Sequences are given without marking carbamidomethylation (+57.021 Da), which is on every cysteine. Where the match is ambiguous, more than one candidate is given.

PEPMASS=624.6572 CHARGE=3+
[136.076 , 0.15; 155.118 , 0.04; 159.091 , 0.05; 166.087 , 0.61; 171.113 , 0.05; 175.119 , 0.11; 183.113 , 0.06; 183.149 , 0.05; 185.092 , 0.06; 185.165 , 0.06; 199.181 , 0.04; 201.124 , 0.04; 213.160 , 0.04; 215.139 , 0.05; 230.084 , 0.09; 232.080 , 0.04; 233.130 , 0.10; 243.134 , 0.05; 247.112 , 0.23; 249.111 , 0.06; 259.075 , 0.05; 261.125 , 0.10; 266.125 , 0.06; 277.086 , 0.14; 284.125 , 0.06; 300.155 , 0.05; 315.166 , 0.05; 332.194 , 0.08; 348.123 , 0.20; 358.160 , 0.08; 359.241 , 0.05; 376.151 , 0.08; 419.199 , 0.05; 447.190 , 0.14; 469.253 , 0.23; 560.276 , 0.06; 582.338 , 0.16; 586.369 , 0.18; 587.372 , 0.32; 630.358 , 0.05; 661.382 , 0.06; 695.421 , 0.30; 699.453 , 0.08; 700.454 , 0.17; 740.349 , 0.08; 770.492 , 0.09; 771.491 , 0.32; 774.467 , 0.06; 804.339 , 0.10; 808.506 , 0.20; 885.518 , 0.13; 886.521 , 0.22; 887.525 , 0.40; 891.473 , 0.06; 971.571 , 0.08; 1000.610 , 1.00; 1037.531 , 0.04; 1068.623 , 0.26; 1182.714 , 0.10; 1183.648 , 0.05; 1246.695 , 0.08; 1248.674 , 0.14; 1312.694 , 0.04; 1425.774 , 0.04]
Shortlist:
1) M[+15.9949]EAVLEDPYILIHQGK	99%
Calculated mass: 1870.9499 Da
From protein: Chaperonin GroEL (groL2, A0ABY3Z609)
Protein positions: 209-224
Organism: Streptomyces rimosus
Neutral mass: 1870.950 Da
Assignments: {"332.194": "y3", "469.253": "y4", "582.338": "y5", "695.421": "y6", "808.506": "y7", "971.571": "y8", "1068.623": "y9", "1183.648": "y10", "1312.694": "y11", "1425.774": "y12", "277.086": "b2", "348.123": "b3", "447.190": "b4", "560.276": "b5", "804.339": "b7", "315.166": "y3-NH3", "259.075": "b2-H2O", "284.125": "b3-CH4SO", "740.349": "b7-CH4SO", "419.199": "a4", "300.155": "int(EAV)", "358.160": "int(LED)", "376.151": "int(DPY)", "136.076": "Imm-Y"}

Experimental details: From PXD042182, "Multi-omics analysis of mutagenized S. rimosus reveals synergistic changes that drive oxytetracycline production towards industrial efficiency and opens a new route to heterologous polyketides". Biological source: Streptomyces rimosus subsp. rimosus. Sample conditions: material: cells. Proteins were cut into peptides with trypsin. Run on Q Exactive HF. Where isotope peaks gave a fragment's charge, it was converted to its singly charged m/z.